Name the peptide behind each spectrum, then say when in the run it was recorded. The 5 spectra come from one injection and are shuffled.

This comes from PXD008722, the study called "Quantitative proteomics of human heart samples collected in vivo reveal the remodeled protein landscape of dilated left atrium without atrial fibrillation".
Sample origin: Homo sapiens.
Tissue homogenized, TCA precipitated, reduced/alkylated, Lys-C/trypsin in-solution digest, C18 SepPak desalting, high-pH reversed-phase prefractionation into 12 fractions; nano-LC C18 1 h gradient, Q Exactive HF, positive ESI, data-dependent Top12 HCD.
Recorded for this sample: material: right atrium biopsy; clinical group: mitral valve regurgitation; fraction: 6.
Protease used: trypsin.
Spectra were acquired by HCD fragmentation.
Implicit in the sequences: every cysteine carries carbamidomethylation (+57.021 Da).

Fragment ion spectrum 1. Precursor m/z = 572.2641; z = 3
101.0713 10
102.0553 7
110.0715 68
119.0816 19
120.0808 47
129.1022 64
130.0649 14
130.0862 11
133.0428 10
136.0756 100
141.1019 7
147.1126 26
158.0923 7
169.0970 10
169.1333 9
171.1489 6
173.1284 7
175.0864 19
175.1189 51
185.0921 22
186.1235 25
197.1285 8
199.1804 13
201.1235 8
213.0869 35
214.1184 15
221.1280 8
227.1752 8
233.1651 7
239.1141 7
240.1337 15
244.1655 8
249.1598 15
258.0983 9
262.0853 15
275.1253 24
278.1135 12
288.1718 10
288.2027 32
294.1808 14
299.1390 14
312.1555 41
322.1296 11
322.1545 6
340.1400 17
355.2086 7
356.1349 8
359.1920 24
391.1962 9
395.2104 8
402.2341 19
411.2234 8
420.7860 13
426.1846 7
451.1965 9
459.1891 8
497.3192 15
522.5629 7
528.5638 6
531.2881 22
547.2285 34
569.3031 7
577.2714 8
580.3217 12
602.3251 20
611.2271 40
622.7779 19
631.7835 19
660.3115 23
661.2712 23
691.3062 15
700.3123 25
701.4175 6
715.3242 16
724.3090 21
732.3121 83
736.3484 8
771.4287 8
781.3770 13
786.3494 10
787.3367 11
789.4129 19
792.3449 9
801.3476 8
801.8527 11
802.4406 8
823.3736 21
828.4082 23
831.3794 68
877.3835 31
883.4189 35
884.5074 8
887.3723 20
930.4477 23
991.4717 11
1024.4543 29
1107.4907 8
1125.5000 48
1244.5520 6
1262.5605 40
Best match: LKADDDGIYLCEM(+15.99)R
Confidence: 99%
Fragment ions: 102.0553 (immonium E); 133.0428 (immonium C(cam)); 136.0756 (immonium Y); 158.0923 (y1-NH3+); 175.1189 (y1+); 322.1545 (y2+); 411.2234 (b4-NH3+); 451.1965 (y3+); 547.2285 (y4-CH4SO+); 611.2271 (y4+); 660.3115 (y5-CH4SO+); 715.3242 (b7+); 724.3090 (y5+); 792.3449 (y13-H2O++); 801.3476 (y13++); 801.8527 (y13++ 13C); 823.3736 (y6-CH4SO+); 828.4082 (b8+); 887.3723 (y6+); 991.4717 (b9+)
RT: 28.2 min

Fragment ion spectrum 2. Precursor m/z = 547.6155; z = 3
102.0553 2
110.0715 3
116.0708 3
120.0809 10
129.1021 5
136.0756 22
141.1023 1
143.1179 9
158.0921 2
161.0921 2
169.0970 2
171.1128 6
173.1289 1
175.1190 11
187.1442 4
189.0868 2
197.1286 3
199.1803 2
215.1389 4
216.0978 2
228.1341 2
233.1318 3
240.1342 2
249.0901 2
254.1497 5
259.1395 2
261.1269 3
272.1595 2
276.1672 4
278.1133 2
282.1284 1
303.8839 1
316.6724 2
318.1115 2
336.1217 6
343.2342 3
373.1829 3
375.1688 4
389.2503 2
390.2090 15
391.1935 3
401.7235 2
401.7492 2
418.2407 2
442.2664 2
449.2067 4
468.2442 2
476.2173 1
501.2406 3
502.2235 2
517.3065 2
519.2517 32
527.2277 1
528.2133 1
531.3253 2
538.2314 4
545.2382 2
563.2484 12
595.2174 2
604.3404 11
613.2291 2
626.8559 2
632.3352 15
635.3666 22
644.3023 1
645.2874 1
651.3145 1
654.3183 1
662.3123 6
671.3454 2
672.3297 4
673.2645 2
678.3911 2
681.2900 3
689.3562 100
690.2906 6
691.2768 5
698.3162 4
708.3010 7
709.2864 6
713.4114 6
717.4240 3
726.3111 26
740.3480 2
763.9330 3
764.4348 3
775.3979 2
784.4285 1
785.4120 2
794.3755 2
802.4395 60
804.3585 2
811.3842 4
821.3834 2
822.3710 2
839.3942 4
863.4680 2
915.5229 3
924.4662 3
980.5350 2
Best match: STM(+15.99)INYLLGLENTR
Confidence: 99%
Fragment ions: 102.0553 (immonium E); 136.0756 (immonium Y); 143.1179 (int. LG-CO); 158.0921 (y1-NH3+); 161.0921 (a2+); 171.1128 (int. LG); 175.1190 (y1+); 189.0868 (b2+); 216.0978 (int. NT); 228.1341 (int. IN); 233.1318 (int. M(+15.99)I-CO); 249.0901 (int. TM(+15.99)); 259.1395 (y2-NH3+); 261.1269 (int. M(+15.99)I); 276.1672 (y2+); 278.1133 (int. NY); 316.6724 (y5++); 318.1115 (b3-H2O+); 336.1217 (b3+); 373.1829 (y3-NH3+); 375.1688 (int. M(+15.99)IN); 390.2090 (y3+); 401.7235 (y7++); 449.2067 (b4+); 476.2173 (int. TM(+15.99)IN); 501.2406 (y4-H2O+); 502.2235 (y4-NH3+); 519.2517 (y4+); 538.2314 (int. M(+15.99)INY); 545.2382 (b5-H2O+); 563.2484 (b5+); 632.3352 (y5+); 662.3123 (b6-CH4SO+); 671.3454 (y6-H2O+); 672.3297 (y6-NH3+); 689.3562 (y6+); 698.3162 (a6+); 708.3010 (b6-H2O+); 709.2864 (b6-NH3+); 726.3111 (b6+); 775.3979 (b7-CH4SO+); 784.4285 (y7-H2O+); 785.4120 (y7-NH3+); 802.4395 (y7+); 821.3834 (b7-H2O+); 822.3710 (b7-NH3+); 839.3942 (b7+); 915.5229 (y8+)
RT: 50.5 min

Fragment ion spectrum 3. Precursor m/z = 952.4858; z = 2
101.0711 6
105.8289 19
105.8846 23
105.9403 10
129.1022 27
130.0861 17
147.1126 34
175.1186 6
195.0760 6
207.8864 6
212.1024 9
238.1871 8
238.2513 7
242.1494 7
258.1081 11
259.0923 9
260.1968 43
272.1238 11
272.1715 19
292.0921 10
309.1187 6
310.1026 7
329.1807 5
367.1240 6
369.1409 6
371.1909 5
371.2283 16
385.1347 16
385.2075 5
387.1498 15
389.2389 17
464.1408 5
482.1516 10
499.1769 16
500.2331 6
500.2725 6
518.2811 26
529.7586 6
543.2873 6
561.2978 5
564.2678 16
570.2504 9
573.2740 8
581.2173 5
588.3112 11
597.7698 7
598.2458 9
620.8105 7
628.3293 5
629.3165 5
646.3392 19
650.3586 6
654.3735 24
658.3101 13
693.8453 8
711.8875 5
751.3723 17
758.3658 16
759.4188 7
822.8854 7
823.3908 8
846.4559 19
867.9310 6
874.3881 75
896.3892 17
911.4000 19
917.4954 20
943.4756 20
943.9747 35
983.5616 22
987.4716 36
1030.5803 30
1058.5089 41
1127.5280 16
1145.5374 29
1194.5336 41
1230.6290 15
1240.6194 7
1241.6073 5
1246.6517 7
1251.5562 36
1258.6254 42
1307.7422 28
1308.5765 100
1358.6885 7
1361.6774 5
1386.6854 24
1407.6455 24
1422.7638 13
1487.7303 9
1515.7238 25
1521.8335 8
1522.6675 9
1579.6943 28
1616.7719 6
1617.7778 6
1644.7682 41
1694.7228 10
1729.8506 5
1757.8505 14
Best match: VASERDTDIASLQEELK
Confidence: 99%
Fragment ions: 101.0711 (immonium Q); 129.1022 (y1-H2O+); 130.0861 (y1-NH3+); 147.1126 (y1+); 242.1494 (int. LQ); 258.1081 (int. QE); 259.0923 (int. EE); 260.1968 (y2+); 329.1807 (int. SLQ); 369.1409 (int. QEE-H2O); 371.1909 (int. LQE); 371.2283 (y3-H2O+); 387.1498 (int. QEE); 389.2389 (y3+); 500.2331 (int. LQEE); 500.2725 (y4-H2O+); 518.2811 (y4+); 529.7586 (b10++); 543.2873 (b5+); 564.2678 (b11-H2O++); 573.2740 (b11++); 620.8105 (b12-H2O++); 628.3293 (y5-H2O+); 629.3165 (y5-NH3+); 646.3392 (y5+); 658.3101 (b6+); 693.8453 (b13++); 758.3658 (b14++); 759.4188 (y6+); 822.8854 (b15++); 823.3908 (b15++ 13C); 846.4559 (y7+); 874.3881 (b8+); 917.4954 (y8+); 943.4756 (precursor-H2O++); 943.9747 (precursor-NH3++); 987.4716 (b9+); 1030.5803 (y9+); 1058.5089 (b10+); 1127.5280 (b11-H2O+); 1145.5374 (b11+); 1230.6290 (a12+); 1240.6194 (b12-H2O+); 1241.6073 (b12-NH3+); 1246.6517 (y11+); 1258.6254 (b12+); 1358.6885 (a13+); 1361.6774 (y12+); 1386.6854 (b13+); 1487.7303 (a14+); 1515.7238 (b14+); 1616.7719 (a15+); 1617.7778 (a15+ 13C); 1644.7682 (b15+); 1729.8506 (a16+); 1757.8505 (b16+)
Probably co-isolated: NPDGDVGGPWCYTTNPR, 2+, precursor 953.41. Ions: 175.1186 (y1+); 212.1024 (b2+); 272.1715 (y2+); 499.1769 (b5+); 588.3112 (y5+); 598.2458 (b6+); 751.3723 (y6+); 911.4000 (y7+); 1194.5336 (y9+); 1251.5562 (y10+); 1308.5765 (y11+); 1407.6455 (y12+); 1522.6675 (y13+); 1579.6943 (y14+); 1694.7228 (y15+)
RT: 37.0 min

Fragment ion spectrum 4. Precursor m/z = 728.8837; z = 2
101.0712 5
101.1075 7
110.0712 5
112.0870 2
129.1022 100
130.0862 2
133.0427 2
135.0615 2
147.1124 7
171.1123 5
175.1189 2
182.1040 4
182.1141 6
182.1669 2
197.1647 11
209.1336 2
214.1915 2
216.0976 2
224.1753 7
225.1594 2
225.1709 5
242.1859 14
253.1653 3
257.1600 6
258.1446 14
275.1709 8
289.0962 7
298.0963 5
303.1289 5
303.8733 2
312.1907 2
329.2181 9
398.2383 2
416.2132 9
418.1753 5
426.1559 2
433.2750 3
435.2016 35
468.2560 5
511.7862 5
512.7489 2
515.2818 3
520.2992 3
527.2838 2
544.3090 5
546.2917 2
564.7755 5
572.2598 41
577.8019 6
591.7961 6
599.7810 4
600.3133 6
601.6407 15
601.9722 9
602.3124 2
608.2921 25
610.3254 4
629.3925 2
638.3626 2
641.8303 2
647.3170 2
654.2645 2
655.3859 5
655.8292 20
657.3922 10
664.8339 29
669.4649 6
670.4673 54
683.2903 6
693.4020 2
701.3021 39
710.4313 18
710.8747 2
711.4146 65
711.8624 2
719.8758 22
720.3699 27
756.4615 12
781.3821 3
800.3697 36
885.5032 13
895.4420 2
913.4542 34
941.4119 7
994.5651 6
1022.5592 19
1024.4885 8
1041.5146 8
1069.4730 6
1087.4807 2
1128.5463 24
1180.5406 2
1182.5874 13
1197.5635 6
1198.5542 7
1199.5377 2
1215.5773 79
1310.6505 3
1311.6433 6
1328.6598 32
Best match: KLSSQLVEHCQK
Confidence: 99%
Fragment ions: 101.0712 (immonium Q); 101.1075 (a1+); 110.0712 (immonium H); 129.1022 (y1-H2O+); 130.0862 (y1-NH3+); 133.0427 (immonium C(cam)); 147.1124 (y1+); 214.1915 (a2+); 216.0976 (int. SQ); 224.1753 (b2-H2O+); 225.1594 (b2-NH3+); 242.1859 (b2+); 257.1600 (y2-H2O+); 258.1446 (y2-NH3+); 275.1709 (y2+); 289.0962 (int. CQ); 298.0963 (int. HC); 303.1289 (int. SSQ); 312.1907 (b3-NH3+); 329.2181 (b3+); 398.2383 (b4-H2O+); 416.2132 (int. LSSQ); 418.1753 (y3-NH3+); 426.1559 (int. HCQ); 435.2016 (y3+); 511.7862 (b9++); 512.7489 (y8-NH3++); 527.2838 (b5-NH3+); 544.3090 (b5+); 564.7755 (y9++); 572.2598 (y4+); 591.7961 (b10++); 599.7810 (y10-NH3++); 608.2921 (y10++); 629.3925 (a6+); 647.3170 (b11-NH3++); 655.8292 (b11++); 657.3922 (b6+); 664.8339 (y11++); 683.2903 (y5-H2O+); 701.3021 (y5+); 719.8758 (precursor-H2O++); 720.3699 (precursor-NH3++); 756.4615 (b7+); 800.3697 (y6+); 885.5032 (b8+); 895.4420 (y7-H2O+); 913.4542 (y7+); 994.5651 (a9+); 1022.5592 (b9+); 1024.4885 (y8-NH3+); 1041.5146 (y8+); 1128.5463 (y9+); 1182.5874 (b10+); 1197.5635 (y10-H2O+); 1198.5542 (y10-NH3+); 1215.5773 (y10+); 1310.6505 (b11+); 1311.6433 (y11-NH3+); 1328.6598 (y11+)
RT: 11.7 min

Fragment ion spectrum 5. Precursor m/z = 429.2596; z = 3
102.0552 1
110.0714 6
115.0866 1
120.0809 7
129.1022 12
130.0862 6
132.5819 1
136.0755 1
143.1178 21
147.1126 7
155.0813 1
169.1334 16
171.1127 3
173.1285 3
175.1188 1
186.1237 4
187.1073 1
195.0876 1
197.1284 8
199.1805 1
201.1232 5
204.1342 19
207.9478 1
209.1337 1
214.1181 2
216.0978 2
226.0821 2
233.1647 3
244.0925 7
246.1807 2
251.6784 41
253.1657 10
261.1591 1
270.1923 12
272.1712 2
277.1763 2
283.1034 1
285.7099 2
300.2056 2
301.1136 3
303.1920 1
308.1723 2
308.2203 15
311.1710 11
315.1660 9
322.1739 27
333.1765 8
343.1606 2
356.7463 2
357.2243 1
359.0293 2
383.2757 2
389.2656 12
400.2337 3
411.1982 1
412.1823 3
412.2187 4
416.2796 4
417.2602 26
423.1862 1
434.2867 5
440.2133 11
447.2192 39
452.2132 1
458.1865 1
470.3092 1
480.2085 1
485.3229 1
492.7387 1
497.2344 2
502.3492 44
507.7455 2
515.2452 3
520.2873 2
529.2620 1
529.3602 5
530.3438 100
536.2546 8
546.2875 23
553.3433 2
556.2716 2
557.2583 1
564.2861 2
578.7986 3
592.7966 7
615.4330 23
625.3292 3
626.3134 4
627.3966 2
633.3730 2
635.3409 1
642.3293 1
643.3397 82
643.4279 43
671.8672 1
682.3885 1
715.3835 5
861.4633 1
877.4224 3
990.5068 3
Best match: LRFILPVNEGK
Confidence: 99%
Fragment ions: 102.0552 (immonium E); 120.0809 (immonium F); 129.1022 (y1-H2O+); 130.0862 (y1-NH3+); 147.1126 (y1+); 169.1334 (int. PV-CO); 186.1237 (y2-H2O+); 187.1073 (y2-NH3+); 197.1284 (int. PV); 204.1342 (y2+); 209.1337 (b3++); 214.1181 (int. VN); 216.0978 (int. NE-CO); 226.0821 (int. NE-H2O); 233.1647 (int. FI-CO); 244.0925 (int. NE); 253.1657 (b2-NH3+); 261.1591 (int. FI); 270.1923 (b2+); 283.1034 (int. NEG-H2O); 301.1136 (int. NEG); 311.1710 (int. PVN); 315.1660 (y3-H2O+); 322.1739 (y6++); 333.1765 (y3+); 343.1606 (int. VNE); 389.2656 (a3+); 400.2337 (b3-NH3+); 417.2602 (b3+); 440.2133 (int. PVNE); 447.2192 (y4+); 497.2344 (int. PVNEG); 502.3492 (a4+); 529.2620 (y5-NH3+); 530.3438 (b4+); 546.2875 (y5+); 615.4330 (a5+); 625.3292 (y6-H2O+); 626.3134 (y6-NH3+); 643.3397 (y6+); 643.4279 (b5+)
RT: 39.8 min